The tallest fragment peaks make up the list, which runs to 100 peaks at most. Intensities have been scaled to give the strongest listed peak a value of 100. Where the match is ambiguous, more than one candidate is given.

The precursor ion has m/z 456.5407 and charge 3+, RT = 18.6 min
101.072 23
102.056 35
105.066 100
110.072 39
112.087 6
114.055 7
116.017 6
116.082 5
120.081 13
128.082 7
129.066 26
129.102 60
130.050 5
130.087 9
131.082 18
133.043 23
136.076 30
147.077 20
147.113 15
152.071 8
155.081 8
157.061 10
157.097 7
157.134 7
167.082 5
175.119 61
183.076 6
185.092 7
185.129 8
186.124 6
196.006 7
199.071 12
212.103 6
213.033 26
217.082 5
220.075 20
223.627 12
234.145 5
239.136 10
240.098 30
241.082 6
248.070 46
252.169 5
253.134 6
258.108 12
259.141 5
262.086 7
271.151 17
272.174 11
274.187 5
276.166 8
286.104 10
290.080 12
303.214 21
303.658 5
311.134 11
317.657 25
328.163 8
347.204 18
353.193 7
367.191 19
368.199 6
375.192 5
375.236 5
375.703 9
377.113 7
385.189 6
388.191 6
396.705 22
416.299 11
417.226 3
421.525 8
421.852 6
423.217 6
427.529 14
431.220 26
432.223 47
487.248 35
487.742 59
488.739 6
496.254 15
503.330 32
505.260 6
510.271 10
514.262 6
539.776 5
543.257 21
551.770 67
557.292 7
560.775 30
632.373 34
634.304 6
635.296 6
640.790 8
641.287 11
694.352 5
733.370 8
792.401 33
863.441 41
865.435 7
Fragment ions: imm Q (101.072), imm E (102.056), imm R-17 (112.087), imm C(cam) (133.043), y1 (175.119), a2 (220.075), b2 (248.070), y4(2+) (252.169), y2 (303.214), b3 (377.113), y6-17(2+) (388.191), y6(2+) (396.705), y3 (416.299), y7-18(2+) (423.217), y10(3+) (427.529), y7(2+) (432.223), y8-18(2+) (487.248), y8-17(2+) (487.742), y8(2+) (496.254), y4 (503.330), y9-18(2+) (551.770), y9(2+) (560.775), y5 (632.373), y10(2+) (640.790), y10(2+) 13C (641.287), y6 (792.401), y7 (863.441)
Putative peptide: SC(+57.02)EQAC(+57.02)ESLKR (prob. 0.99)
Mods: carbamidomethylation on C2 and carbamidomethylation on C6
Calculated monoisotopic mass: 1366.5969 Da
Error: +2.4 ppm
Share of listed intensity explained: 44%
Cleavages seen: 10 of 10
Protein's organism: Homo sapiens
Order not shown by the fragments: none

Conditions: The sample was sourced from Homo sapiens. Experimental condition: strain: HEK293T; medium: DMEM with 10% fetal calf serum and 2 mM glutamine; method: Q Exactive, HCD, label-free. Proteolysis was carried out with trypsin. Fragmentation type: HCD.